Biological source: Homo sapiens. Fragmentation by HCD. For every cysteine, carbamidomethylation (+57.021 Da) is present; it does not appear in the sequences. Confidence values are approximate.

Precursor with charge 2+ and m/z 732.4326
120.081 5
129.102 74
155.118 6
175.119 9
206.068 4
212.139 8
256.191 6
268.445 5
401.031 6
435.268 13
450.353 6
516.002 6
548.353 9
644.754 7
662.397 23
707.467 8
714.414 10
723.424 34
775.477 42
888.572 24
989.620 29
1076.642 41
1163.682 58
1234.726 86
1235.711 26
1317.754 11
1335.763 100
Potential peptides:
  KTASSTLLNILFR | confident, 99%
Elemental formula: C66H114N18O19; Backbone bonds with an ion: 11 of 12; Protein match: Galactosylceramide sulfotransferase (GAL3ST1, Q99999); Residues: 85-97; Species: Homo sapiens; Order not shown by the fragments: L11-F12
Assigned peaks: y1 at 175.119 | y3 at 435.268 | y4 at 548.353 | y5 at 662.397 | y6 at 775.477 | y7 at 888.572 | y8 at 989.620 | y9 at 1076.642 | y10 at 1163.682 | y11 at 1234.726 | y12 at 1335.763 | y12-18 at 1317.754 | b2-18 at 212.139 | precursor-18^2 at 723.424 | immonium F at 120.081